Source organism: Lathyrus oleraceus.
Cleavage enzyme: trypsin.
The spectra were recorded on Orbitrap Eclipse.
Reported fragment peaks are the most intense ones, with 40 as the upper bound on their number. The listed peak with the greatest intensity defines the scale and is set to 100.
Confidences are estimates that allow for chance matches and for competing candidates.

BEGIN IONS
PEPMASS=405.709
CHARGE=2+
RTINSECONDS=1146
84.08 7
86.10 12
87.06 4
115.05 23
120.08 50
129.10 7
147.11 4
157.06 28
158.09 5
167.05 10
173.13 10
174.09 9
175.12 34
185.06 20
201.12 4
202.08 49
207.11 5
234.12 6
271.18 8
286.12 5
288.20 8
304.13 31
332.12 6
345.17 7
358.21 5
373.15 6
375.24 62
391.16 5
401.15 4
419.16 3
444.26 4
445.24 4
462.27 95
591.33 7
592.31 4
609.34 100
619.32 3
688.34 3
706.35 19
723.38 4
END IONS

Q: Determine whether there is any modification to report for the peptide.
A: No, there is none to report.

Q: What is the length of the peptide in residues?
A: 7 amino acid residues.

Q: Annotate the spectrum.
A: y1 +R = 175.12 | y2 +I = 288.20 | y3 +S = 375.24 | y4 +S = 462.27 | y5 +F = 609.34 | y6 +N = 723.38 | b2 +SN = 202.08 | y1-NH3 = 158.09 | y2-NH3 = 271.18 | y3-NH3 = 358.21 | y4-H2O = 444.26 | y4-NH3 = 445.24 | y5-H2O = 591.33 | y5-NH3 = 592.31 | y6-NH3 = 706.35 | b2-NH3 = 185.06 | b3-NH3 = 332.12 | b4-NH3 = 419.16 | a2 = 174.09 | internal SI-CO = 173.13 | internal SI = 201.12 | L/I immonium = 86.10 | N immonium = 87.06 | F immonium = 120.08

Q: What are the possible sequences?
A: SNFSSIR
Estimated probability: 99%
Competing matches: none found

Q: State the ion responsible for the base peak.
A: The peak at m/z 609.34 is the ion y5, which here means the last 5 residues (FSSIR), charge 1+.

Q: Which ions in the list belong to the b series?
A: b2.

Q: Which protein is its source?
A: Ribosome-recycling factor, chloroplastic (KIW84_061683, A0A9D4W348, Pisum sativum), residues 104 to 110.

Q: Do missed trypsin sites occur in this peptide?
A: Zero.